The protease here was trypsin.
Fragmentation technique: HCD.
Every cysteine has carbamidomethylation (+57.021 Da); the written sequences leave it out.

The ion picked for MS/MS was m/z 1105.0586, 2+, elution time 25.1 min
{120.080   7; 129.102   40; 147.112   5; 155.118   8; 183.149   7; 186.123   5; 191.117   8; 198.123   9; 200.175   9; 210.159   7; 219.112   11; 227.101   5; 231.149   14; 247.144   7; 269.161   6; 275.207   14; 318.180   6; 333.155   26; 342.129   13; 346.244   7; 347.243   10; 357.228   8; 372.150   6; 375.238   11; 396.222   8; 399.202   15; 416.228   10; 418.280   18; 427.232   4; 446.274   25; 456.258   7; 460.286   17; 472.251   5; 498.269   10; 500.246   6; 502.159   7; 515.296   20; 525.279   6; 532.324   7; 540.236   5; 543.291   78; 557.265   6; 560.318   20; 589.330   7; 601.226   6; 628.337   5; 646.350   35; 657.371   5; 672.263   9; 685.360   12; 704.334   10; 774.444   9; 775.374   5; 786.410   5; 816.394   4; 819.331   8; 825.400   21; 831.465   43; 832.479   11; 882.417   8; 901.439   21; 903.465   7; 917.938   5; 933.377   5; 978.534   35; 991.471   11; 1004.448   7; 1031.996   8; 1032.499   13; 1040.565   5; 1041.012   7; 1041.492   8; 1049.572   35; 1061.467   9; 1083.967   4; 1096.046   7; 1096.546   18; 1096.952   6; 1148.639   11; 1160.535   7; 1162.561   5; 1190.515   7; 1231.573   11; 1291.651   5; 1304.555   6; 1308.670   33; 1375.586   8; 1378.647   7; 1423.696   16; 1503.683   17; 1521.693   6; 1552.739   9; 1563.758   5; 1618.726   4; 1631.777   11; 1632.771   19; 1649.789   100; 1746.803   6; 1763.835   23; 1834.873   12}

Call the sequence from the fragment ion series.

A precursor at m/z 1105.0586 with charge 2+ means a neutral mass of 2208.103 Da.

From the C-terminus, the y series, with water plus one proton (19.018) as its origin:
y1 147.112: +128.094 = K
y2 275.207: +128.095 = K
y3 346.244: +71.037 = A
y4 460.286: +114.042 = N
y5 589.330: +129.044 = E
y6 646.350: +57.020 = G
y7 774.444: +128.094 = K
y8 831.465: +57.021 = G
y9 978.534: +147.069 = F
y10 1049.572: +71.038 = A
y11 1148.639: +99.067 = V
y12 1308.670: +160.031 = C(+57.02)
y13 1423.696: +115.026 = D
y14 1552.739: +129.043 = E
y15 1649.789: +97.050 = P
y16 1763.835: +114.046 = N
y17 1834.873: +71.038 = A
Gap from the last y ion to MH+: 374.24 = a stretch that the mass alone does not identify

The b-ion series, read from the N-terminus, with a start of 1.007 (one proton):
b(n) 375.238: +374.231 = a stretch that the mass alone does not identify
b(n) 446.274: +71.036 = A
b(n) 560.318: +114.044 = N
b(n) 657.371: +97.053 = P
b(n) 786.410: +129.039 = E
b(n) 901.439: +115.029 = D
b(n) 1061.467: +160.028 = C(+57.02)
b(n) 1160.535: +99.068 = V
b(n) 1231.573: +71.038 = A
b(n) 1378.647: +147.074 = F
b(n) 1563.758: +185.111 = a gap, perhaps G + K

So far the sequence reads [374.231 Da]ANPEDCVAFGKGENAKK, with masses in place of the unread parts.

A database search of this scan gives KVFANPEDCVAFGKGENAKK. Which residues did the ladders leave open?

374.231 = KVF (calculated 374.232)
Calculated mass 2208.100 Da; observed 2208.103 Da.

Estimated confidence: 0.99
Identified fragments: immonium F at 120.080, y1-H2O at 129.102, y1 at 147.112, internal GK at 186.123, internal FA-CO at 191.117, a2 at 200.175, b2-H2O at 210.159, internal FA at 219.112, internal PE at 227.101, internal VF at 247.144, y2 at 275.207, internal VFA at 318.180, internal FAN at 333.155, internal PED at 342.129, y3 at 346.244, a3 at 347.243, b3-H2O at 357.228, internal GENA at 372.150, b3 at 375.238, a4 at 418.280, b4 at 446.274, y4 at 460.286, internal PEDC at 502.159, a5 at 532.324, b5-NH3 at 543.291, b5 at 560.318, y5 at 589.330, internal PEDCV at 601.226, y6-H2O at 628.337, y6 at 646.350, b6 at 657.371, internal PEDCVA at 672.263, y7 at 774.444, b7 at 786.410, y15-H2O++ at 816.394, y15++ at 825.400, y8 at 831.465, y16++ at 882.417, b8 at 901.439, y17++ at 917.938, y9 at 978.534, y18++ at 991.471, b19++ at 1031.996, y19-NH3++ at 1032.499, y19++ at 1041.012, y10 at 1049.572, b9 at 1061.467, precursor-H2O++ at 1096.046, precursor-NH3++ at 1096.546, y11 at 1148.639, b10 at 1160.535, b11 at 1231.573, y12-NH3 at 1291.651, y12 at 1308.670, b12 at 1378.647, y13 at 1423.696, y14 at 1552.739, b14 at 1563.758, y15-H2O at 1631.777, y15-NH3 at 1632.771, y15 at 1649.789, y16-NH3 at 1746.803, y16 at 1763.835, y17 at 1834.873